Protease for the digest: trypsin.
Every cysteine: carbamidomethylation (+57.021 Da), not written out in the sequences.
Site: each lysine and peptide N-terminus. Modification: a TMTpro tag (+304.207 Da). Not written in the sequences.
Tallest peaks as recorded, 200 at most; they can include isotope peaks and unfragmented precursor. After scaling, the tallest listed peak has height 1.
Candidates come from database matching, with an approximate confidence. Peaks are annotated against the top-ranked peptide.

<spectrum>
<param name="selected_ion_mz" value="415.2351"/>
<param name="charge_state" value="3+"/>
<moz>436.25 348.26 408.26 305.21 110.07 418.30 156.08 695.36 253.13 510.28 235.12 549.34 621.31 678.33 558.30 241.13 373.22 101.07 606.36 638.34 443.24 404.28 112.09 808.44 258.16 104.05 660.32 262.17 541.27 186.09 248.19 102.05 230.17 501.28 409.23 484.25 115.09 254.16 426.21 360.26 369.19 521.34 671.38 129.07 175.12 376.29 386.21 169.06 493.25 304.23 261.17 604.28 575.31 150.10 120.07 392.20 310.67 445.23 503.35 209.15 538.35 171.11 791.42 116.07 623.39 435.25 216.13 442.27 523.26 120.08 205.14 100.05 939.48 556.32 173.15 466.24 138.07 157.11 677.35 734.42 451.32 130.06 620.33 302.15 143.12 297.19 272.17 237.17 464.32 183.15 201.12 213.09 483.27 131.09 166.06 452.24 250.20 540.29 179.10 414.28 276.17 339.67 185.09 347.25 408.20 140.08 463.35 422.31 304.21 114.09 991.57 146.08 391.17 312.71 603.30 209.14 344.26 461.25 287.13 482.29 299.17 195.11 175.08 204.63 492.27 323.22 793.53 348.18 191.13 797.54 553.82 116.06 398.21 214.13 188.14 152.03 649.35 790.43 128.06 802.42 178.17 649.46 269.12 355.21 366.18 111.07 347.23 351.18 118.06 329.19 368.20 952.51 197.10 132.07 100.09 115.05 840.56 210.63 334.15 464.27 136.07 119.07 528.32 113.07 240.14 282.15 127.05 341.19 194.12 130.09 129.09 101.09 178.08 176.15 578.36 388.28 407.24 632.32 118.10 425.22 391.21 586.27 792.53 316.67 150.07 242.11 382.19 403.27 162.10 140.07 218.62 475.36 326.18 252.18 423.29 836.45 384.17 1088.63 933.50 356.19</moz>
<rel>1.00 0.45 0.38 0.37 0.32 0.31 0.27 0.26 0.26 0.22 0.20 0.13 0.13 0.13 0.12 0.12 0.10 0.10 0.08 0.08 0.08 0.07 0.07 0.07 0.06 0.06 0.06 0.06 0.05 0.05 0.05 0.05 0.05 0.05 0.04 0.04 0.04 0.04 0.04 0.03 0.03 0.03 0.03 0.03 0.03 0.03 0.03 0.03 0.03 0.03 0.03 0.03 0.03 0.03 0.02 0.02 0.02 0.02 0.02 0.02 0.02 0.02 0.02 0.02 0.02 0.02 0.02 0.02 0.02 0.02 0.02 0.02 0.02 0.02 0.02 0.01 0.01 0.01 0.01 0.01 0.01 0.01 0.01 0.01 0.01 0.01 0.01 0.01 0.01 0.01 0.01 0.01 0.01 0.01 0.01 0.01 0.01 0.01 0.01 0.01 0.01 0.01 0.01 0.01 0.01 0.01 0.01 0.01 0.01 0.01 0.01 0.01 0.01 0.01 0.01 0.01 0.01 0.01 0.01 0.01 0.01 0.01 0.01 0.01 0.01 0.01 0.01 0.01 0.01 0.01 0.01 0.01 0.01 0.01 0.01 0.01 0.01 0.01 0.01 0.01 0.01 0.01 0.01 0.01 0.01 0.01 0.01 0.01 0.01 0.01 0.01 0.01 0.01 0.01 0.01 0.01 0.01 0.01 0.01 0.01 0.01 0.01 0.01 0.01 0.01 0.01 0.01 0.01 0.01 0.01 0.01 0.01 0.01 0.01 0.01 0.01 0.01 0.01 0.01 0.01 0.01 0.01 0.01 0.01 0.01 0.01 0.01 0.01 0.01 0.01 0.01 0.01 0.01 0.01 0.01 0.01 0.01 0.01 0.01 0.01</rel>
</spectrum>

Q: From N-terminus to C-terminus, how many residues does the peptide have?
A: It contains 8 residues.

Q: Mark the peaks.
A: 101.07 immonium Q; 104.05 immonium M; 110.07 immonium H; 111.07 immonium H iso1; 112.09 immonium R-NH3; 138.07 y1-H2O; 143.12 LG-CO internal; 156.08 y1; 171.11 LG internal; 186.09 GQ internal; 235.12 y2-H2O; 253.13 y2; 254.16 RP internal; 258.16 TR internal; 269.12 GQT-H2O internal; 287.13 GQT internal; 299.17 LGQ internal; 305.21 tag ion; 310.67 y5-H2O²⁺; 339.67 y6-NH3²⁺; 348.18 y6²⁺; 355.21 TRP internal; 368.20 QTR-H2O internal; 386.21 QTR internal; 392.20 y3-NH3; 408.26 a1; 409.23 y3; 436.25 b1; 443.24 GQTR internal; 483.27 QTRP internal; 492.27 y4-H2O; 493.25 y4-NH3; 510.28 y4; 521.34 a2; 549.34 b2; 578.36 a3; 606.36 b3; 620.33 y5-H2O; 621.31 y5-NH3; 638.34 y5; 677.35 y6-H2O; 678.33 y6-NH3; 695.36 y6; 734.42 b4; 790.43 y7-H2O; 791.42 y7-NH3; 808.44 y7; 991.57 b6; 1088.63 b7

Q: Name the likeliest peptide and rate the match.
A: {"MLGQTRPH": 0.99}

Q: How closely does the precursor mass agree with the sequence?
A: The calculated value is m/z 415.2349, and the resulting error is +0.6 ppm.